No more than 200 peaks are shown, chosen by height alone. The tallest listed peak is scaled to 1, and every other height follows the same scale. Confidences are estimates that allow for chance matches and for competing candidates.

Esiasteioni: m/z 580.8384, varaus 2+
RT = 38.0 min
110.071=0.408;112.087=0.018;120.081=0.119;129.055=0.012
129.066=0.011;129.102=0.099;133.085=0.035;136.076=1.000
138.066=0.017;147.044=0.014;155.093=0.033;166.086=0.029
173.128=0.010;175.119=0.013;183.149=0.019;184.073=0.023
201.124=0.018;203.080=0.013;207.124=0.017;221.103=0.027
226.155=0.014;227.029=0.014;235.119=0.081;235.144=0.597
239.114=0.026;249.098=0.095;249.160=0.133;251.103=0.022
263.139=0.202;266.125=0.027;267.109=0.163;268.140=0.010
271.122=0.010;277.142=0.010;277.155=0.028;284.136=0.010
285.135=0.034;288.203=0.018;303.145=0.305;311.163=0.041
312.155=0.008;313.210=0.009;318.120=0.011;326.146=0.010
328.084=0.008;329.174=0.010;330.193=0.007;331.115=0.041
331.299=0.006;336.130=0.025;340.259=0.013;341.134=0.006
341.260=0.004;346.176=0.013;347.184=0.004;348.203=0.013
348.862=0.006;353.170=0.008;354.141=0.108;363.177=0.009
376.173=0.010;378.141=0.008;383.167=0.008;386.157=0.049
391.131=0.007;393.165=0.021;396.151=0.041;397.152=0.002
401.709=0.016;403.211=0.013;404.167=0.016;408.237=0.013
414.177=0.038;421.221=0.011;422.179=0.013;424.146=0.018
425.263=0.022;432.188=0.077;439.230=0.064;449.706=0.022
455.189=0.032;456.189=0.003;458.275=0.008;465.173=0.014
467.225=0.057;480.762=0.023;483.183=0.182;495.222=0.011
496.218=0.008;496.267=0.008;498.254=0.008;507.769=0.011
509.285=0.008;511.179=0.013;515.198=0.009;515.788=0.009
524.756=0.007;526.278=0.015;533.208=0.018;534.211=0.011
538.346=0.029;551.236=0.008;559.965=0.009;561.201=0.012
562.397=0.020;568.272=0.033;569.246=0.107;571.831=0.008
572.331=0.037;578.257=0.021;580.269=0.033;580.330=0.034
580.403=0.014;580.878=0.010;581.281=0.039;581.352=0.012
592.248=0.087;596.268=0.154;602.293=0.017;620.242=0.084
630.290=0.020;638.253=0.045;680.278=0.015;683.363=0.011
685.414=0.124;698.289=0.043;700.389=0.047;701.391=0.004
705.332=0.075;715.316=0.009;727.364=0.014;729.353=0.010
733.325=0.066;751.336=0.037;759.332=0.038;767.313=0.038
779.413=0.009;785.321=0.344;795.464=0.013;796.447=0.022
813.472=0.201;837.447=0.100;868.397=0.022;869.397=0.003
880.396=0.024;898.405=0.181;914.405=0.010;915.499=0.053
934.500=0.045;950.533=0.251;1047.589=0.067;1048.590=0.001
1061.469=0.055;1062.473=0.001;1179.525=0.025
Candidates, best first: {"IPHQFIHRI": "almost certain, 99%"}
Elemental formula: C55H85N17O11
Precursor error: +0.7 ppm
Cleavages seen: 7 of 8
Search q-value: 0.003
Neutral mass: 1159.662 Da
Fragment matches: imm. H = 110.071, y7 = 950.533, y6 = 813.472, y5 = 685.414, imm. F = 120.081, y8 = 1047.589, precursor-NH3++ = 572.331, y4 = 538.346, y3 = 425.263, y6-NH3 = 796.447, a2 = 183.149, imm. R-NH3 = 112.087, y2 = 288.203, b3 = 348.203, y3-NH3 = 408.237, y8-NH3++ = 515.788, precursor-H2O++ = 571.831, b3-H2O = 330.193, y8 iso1 = 1048.590
Likely co-fragmented peptide: VYISEHEHF (2+, m/z 580.77): y1 = 166.086, b2 = 263.139, y2 = 303.145, y3 = 432.188, y4 = 569.246, y5 = 698.289, b6 = 729.353, y6 = 785.321, y7 = 898.405, y8 = 1061.469

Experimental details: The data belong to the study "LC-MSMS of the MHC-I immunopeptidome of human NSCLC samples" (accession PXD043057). Sample origin: Homo sapiens. Recorded for this sample: material: lung tumor tissue; clinical group: non-small cell lung carcinoma; extract: MHC class I immunoprecipitation (W6/32), eluted peptides. Note that the peptides were measured with no protease digestion. Mass spectrometer: orbitrap.